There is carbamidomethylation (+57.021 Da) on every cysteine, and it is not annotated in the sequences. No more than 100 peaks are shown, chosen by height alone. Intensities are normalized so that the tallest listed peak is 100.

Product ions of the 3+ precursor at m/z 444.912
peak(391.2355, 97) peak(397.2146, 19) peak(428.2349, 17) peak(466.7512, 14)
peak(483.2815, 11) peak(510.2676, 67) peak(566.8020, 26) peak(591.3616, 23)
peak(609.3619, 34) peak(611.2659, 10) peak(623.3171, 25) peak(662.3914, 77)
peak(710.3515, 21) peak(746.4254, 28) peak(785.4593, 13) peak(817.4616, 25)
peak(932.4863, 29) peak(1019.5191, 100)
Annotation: 397.2146 -> y3; 466.7512 -> y8^2; 510.2676 -> y9^2; 566.8020 -> y10^2; 591.3616 -> y5-H2O; 609.3619 -> y5; 746.4254 -> y6; 817.4616 -> y7; 932.4863 -> y8; 1019.5191 -> y9
Putative peptide: LSLSDAHVLSYK - confident
Mods: none
Molecular formula: C60H97N15O19
Calculated monoisotopic mass: 1331.7085 Da
Bonds covered: 7 of 11
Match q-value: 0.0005
Order not fixed by the main ion series: L1-S2, V8-L9, S10-K12

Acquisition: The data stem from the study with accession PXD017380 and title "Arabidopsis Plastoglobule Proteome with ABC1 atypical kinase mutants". Species: Arabidopsis thaliana. Conditions of this sample: strain: Col-0; time: 2.5 weeks growth; medium: soil, 16 hour photoperiod. Proteins were cut into peptides with trypsin. Measured on Q Exactive.